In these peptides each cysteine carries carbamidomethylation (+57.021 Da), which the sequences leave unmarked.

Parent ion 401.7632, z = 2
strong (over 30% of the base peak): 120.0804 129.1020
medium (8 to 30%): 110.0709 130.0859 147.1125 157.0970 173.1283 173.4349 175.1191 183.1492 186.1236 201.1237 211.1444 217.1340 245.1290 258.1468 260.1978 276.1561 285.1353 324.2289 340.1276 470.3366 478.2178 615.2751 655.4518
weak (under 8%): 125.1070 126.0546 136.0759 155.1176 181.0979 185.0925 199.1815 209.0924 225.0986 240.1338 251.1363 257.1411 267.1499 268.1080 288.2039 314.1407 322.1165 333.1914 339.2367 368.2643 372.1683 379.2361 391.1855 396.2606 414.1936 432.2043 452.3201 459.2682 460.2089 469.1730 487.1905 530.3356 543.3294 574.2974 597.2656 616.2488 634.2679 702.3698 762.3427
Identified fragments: 120.0804 = immonium F, 129.1020 = y_1-H2O, 130.0859 = y_1-NH3, 147.1125 = y_1, 260.1978 = y_2, 324.2289 = int. PII, 333.1914 = b_3, 339.2367 = int. KPI, 396.2606 = int. GKPI, 470.3366 = y_4, 543.3294 = b_5, 655.4518 = y_6
Assignment: FGKPIIK
Certainty: high
PTMs: none
Matched intensity: 42%
From protein: Acyl-CoA dehydrogenase, C-terminal domain protein (acdA, D5REL3)
Position in protein: 269-275
Measured neutral mass: 801.512 Da
Termini: one end was not made by the enzyme

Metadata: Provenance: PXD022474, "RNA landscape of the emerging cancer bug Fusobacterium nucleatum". Taxon: Fusobacterium nucleatum subsp. nucleatum ATCC 23726. The sample: strain: ATCC 23726. The peptides result from digestion with trypsin. Spectra from Orbitrap Fusion, fragmentation method HCD.